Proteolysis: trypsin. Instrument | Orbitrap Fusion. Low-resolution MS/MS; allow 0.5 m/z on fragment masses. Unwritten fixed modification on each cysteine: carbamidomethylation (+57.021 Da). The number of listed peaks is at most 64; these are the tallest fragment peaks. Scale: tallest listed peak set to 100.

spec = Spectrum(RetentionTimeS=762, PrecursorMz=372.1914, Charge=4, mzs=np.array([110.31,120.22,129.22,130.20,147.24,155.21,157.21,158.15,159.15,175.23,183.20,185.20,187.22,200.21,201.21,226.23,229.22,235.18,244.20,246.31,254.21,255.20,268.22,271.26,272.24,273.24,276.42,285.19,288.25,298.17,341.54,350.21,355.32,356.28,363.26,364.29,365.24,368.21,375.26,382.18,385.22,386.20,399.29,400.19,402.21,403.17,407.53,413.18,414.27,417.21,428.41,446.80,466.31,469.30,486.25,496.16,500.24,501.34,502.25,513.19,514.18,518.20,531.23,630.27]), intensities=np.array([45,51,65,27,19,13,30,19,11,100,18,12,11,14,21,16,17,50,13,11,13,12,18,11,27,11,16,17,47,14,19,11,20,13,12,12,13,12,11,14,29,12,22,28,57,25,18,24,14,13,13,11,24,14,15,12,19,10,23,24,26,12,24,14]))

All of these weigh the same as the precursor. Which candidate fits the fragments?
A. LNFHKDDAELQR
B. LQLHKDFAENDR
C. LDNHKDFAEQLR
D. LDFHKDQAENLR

The answer is D.

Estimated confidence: very high, 99%
Annotation: 175.23 [y1]; 402.21 [y3]; 120.22 [F immonium]; 288.25 [y2]; 385.22 [y3-17]; 531.23 [y4]; 513.19 [b4]